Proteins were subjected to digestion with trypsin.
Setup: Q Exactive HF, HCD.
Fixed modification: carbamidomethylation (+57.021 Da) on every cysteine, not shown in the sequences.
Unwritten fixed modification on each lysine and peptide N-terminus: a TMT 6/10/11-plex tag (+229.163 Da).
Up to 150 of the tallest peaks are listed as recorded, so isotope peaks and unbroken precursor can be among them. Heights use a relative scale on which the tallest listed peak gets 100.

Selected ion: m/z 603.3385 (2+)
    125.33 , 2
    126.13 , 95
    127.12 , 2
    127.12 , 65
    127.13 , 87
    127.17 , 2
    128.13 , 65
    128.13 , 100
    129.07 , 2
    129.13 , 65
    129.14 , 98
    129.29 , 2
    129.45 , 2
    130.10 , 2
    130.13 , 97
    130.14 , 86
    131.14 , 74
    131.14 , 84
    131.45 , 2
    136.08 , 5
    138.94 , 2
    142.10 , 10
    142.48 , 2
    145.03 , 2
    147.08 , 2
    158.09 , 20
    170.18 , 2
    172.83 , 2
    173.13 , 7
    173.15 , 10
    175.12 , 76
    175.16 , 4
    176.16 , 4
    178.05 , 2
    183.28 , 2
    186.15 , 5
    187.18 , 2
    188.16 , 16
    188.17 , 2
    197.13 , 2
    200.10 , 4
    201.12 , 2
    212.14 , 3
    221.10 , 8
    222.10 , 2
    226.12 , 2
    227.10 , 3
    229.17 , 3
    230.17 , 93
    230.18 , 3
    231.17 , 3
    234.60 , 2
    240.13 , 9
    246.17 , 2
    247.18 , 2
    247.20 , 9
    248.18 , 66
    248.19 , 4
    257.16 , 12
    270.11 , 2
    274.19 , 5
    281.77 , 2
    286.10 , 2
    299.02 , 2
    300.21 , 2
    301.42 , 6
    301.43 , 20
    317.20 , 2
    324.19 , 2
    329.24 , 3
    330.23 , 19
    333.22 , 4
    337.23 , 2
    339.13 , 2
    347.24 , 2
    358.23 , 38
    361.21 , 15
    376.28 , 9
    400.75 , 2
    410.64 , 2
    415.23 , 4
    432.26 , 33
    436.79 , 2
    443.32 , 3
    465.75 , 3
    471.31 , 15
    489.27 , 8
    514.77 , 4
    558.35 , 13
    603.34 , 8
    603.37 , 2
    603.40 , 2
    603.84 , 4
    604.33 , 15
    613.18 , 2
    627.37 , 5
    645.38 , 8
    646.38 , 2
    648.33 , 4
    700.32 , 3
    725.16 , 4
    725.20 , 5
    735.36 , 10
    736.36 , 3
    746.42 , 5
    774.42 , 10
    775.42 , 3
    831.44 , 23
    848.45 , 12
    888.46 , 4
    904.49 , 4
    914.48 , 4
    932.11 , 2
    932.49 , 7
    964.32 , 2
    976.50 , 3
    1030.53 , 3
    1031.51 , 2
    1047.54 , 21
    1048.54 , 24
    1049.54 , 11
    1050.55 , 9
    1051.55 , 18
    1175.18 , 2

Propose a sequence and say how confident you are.
QLSSEGTVR (0.99)

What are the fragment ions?
126.13 reporter, 127.12 reporter, 127.12 reporter, 127.13 reporter, 128.13 reporter, 128.13 reporter, 129.13 reporter, 129.14 reporter, 130.13 reporter, 130.14 reporter, 131.14 reporter, 131.14 reporter, 158.09 y1-NH3, 175.12 y1, 230.17 whole tag, 231.17 whole tag isotope, 257.16 y2-NH3, 274.19 y2, 330.23 a1, 358.23 b1, 415.23 y4-NH3, 432.26 y4, 443.32 a2, 471.31 b2, 558.35 b3, 603.34 parent 2+, 603.84 parent 2+ isotope, 627.37 b4-H2O, 645.38 b4, 646.38 b4 isotope, 648.33 y6, 735.36 y7, 736.36 y7 isotope, 746.42 a5, 774.42 b5, 775.42 b5 isotope, 831.44 b6, 848.45 y8, 904.49 a7, 914.48 b7-H2O, 932.49 b7